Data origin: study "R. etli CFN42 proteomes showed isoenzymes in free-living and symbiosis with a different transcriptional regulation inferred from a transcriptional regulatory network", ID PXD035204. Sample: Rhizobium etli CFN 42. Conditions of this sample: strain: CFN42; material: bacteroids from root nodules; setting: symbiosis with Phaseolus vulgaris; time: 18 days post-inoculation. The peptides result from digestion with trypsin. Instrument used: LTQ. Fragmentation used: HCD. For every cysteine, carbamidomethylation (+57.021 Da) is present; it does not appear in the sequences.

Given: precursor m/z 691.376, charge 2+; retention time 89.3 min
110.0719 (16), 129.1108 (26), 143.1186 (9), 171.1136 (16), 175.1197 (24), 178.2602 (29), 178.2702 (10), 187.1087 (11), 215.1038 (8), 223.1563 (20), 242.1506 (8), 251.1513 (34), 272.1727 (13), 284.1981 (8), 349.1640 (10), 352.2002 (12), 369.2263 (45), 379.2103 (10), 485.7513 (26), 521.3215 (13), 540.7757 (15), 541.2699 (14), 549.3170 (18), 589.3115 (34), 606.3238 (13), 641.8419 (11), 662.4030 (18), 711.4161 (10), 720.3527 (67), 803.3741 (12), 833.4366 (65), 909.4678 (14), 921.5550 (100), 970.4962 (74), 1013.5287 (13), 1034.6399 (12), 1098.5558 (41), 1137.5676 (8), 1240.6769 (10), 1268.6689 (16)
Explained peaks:
  175.1197 y1 +R
  272.1727 y2 +P
  369.2263 y3 +P
  589.3115 y5 +GY
  720.3527 y6 +M
  833.4366 y7 +L
  970.4962 y8 +H
  485.7513 y8 2+
  1098.5558 y9 +Q
  606.3238 y10 2+ +I
  641.8419 y11 2+ +A
  171.1136 b2 +VA
  284.1981 b3 +I
  549.3170 b5 +QH
  662.4030 b6 +L
  1013.5287 b9 +MGY
  352.2002 y3-NH3
  541.2699 y9-NH3 2+
  143.1186 a2
  521.3215 a5
  223.1563 int. HL-CO
  242.1506 int. IQ
  251.1513 int. HL
  379.2103 int. IQH
  110.0719 imm H
Candidates, best first:
- VAIQHLMGYPPR | 0.99
Elemental formula: C63H100N18O15S | Explained intensity: 68% | Backbone bonds with an ion: 10 of 11 | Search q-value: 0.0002 | Source protein: Magnesium transporter MgtE (mgtE, Q2KAL9) | Position in protein: 114-125 | Measured neutral mass: 1380.737 Da